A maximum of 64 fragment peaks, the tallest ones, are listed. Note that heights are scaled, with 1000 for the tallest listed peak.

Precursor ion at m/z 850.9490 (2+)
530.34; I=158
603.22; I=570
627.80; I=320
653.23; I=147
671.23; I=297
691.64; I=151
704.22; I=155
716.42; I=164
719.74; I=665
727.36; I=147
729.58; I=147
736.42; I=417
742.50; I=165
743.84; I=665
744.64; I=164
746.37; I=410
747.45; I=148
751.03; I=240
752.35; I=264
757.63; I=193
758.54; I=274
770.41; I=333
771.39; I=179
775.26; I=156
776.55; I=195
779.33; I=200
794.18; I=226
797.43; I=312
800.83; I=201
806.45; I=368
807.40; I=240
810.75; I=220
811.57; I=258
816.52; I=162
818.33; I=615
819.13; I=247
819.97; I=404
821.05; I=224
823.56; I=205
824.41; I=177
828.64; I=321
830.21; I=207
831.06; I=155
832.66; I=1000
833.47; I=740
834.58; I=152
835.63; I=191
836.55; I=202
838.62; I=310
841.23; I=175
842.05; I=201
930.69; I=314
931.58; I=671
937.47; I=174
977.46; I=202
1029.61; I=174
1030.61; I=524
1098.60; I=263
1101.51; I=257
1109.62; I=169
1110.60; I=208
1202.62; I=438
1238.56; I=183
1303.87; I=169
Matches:
1. AQDAITAVINSADVQGK | probable
Modified residues: none | Chemical formula: C71H121N21O27 | Share of listed intensity explained: 24% | Precursor neutral mass: 1699.883 Da
Fragment ions:
653.23: b7-H2O
671.23: b7
704.22: y7
752.35: b8-H2O
770.41: b8
771.39: b8 13C
818.33: y8
819.13: y8 13C
842.05: precursor-H2O(2+)
931.58: y9
1030.61: y10
1101.51: y11
1202.62: y12

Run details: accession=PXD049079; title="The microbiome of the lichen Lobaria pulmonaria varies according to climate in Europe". The study asks whether the bacterial microbiome of the lung lichen Lobaria pulmonaria varies with long-term climate, short-term weather, sampling season and fungal or algal genotype. Lichen thalli from sites in several climatic regions were analysed by gel-based metaproteomics, with a differential comparison between Sub-Atlantic Lowland and Alpine regions. Proteins were digested with trypsin. Acquired on LTQ Orbitrap Elite with CID. MS2 resolution: low (0.5 m/z tolerance).